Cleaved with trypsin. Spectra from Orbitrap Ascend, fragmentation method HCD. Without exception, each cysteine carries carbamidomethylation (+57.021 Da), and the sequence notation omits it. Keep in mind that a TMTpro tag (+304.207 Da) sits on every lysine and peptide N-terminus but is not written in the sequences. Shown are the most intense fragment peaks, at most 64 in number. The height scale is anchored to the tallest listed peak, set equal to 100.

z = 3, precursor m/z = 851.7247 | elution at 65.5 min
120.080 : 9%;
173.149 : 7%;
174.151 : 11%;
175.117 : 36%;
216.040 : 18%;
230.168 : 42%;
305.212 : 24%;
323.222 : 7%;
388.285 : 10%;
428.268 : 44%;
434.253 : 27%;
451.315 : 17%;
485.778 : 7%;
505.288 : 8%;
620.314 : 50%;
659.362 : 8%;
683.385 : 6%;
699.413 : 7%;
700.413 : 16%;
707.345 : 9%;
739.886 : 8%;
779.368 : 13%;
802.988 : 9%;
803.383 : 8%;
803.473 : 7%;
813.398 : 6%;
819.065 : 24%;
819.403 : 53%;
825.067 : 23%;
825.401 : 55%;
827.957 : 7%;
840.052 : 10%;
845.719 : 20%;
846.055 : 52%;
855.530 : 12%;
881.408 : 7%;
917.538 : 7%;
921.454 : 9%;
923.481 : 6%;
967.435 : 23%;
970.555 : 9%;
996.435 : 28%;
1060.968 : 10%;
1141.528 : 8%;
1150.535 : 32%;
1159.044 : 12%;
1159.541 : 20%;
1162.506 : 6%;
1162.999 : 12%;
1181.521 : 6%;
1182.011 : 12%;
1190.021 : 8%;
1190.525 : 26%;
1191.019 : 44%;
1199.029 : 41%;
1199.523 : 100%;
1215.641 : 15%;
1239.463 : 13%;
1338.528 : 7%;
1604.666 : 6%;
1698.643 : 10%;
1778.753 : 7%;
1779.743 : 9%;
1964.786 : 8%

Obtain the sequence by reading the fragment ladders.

The precursor, m/z 851.7247 with charge state 3+, has neutral mass 2552.152 Da.

Stepping through the y ions from the C-terminus, beginning from water plus a proton (19.018):
y1 175.117: +156.099 = R
y? 855.530: +680.413 = a gap, left open
y? 970.555: +115.025 = D
y? 1215.641: +245.086 = a gap (could be M + N, in either order)
Between the last y ion and the whole peptide (MH+): 1337.52 = a gap, left open

b series | from N-terminus | start H+ (1.007):
b1 434.253: +433.246 = E with the terminal +304.21
b2 505.288: +71.035 = A
b3 620.314: +115.026 = D
b4 707.345: +87.031 = S
b6 881.408: +174.063 = perhaps S + S
b7 996.435: +115.027 = D
b8 1239.463: +243.028 = Y(+79.97)
b9 1338.528: +99.065 = V
b? 1698.643: +360.115 = a gap, left open

What the steps support is EADS[174.063 Da]DY[+79.9663]V[245.086 Da]D[680.413 Da]R; they leave the rest open.

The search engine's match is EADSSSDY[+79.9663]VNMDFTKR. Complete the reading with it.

- SS: calculated 174.064, observed 174.063
- NM: calculated 245.083, observed 245.086
- FTK[+304.2071]: calculated 680.418, observed 680.413
Total: 2552.175 Da calculated, 2552.152 Da from the precursor.

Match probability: 0.99
Fragment matches:
ion	m/z
Imm-F	120.080
y1	175.117
Imm-Y(ph)	216.040
whole tag	305.212
y4²⁺	428.268
b1	434.253
y5²⁺	485.778
b2	505.288
b3	620.314
b4	707.345
y9²⁺	779.368
p-H3PO4³⁺	819.065
p-H3PO4³⁺ 13C	819.403
p-H2O³⁺	845.719
p-NH3³⁺	846.055
y4	855.530
b6	881.408
y13²⁺	967.435
y5	970.555
b7	996.435
b15-NH3²⁺	1181.521
b15²⁺	1190.021
y7	1215.641
b8	1239.463
b9	1338.528
b12	1698.643